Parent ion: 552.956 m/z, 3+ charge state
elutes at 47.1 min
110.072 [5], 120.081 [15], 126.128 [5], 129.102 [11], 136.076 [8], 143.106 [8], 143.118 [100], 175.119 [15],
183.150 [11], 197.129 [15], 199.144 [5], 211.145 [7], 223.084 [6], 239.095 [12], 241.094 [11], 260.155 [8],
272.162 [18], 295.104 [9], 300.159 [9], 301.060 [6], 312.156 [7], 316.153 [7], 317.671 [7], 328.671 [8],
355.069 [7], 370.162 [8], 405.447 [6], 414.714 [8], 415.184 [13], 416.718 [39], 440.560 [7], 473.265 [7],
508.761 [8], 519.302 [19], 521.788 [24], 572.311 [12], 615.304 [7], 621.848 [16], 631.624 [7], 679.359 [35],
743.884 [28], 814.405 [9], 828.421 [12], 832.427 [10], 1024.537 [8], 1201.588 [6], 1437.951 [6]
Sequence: (cam)-IEDVTPIPTDSTRR
Assignment confidence: 90%
Modifications: carbamidomethylation on the N-terminus
Calculated mass: 1655.8479 Da
Intensity explained: 64%
Backbone bonds with an ion: 10 of 13
Measured neutral mass: 1655.846 Da
Order not shown by the fragments: P8-T9, S11-R13
Peak assignments:
110.072 [5] "?", 120.081 [15] "?", 126.128 [5] "?", 129.102 [11] "?", 136.076 [8] "?", 143.106 [8] "?", 143.118 [100] "a1", 175.119 [15] "y1",
183.150 [11] "internal PI-CO", 197.129 [15] "?", 199.144 [5] "?", 211.145 [7] "internal PI", 223.084 [6] "?", 239.095 [12] "?", 241.094 [11] "?", 260.155 [8] "y4++",
272.162 [18] "a2", 295.104 [9] "?", 300.159 [9] "b2", 301.060 [6] "?", 312.156 [7] "?", 316.153 [7] "internal DVT", 317.671 [7] "y5++", 328.671 [8] "?",
355.069 [7] "?", 370.162 [8] "?", 405.447 [6] "?", 414.714 [8] "?", 415.184 [13] "b3", 416.718 [39] "y7++", 440.560 [7] "?", 473.265 [7] "y8++",
508.761 [8] "?", 519.302 [19] "y4", 521.788 [24] "y9++", 572.311 [12] "y10++", 615.304 [7] "b5", 621.848 [16] "y11++", 631.624 [7] "?", 679.359 [35] "y12++",
743.884 [28] "y13++", 814.405 [9] "?", 828.421 [12] "?", 832.427 [10] "y7", 1024.537 [8] "?", 1201.588 [6] "?", 1437.951 [6] "?"

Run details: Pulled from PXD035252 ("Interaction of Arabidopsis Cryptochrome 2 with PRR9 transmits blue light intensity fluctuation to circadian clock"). The analysed material came from Arabidopsis thaliana. Sample conditions: genotype: PRR9:PRR9-GFP transgenic; material: seedlings; treatment: blue light 40 µmol m-2 s-1; time: 5 h blue light from ZT0 (ZT5); medium: MS medium with 3% sucrose; extract: GFP-Trap immunoprecipitation of PRR9-GFP, on-bead trypsin digest. The peptides come from proteins digested with trypsin. Acquisition details: instrument Orbitrap Fusion Lumos, fragmentation HCD.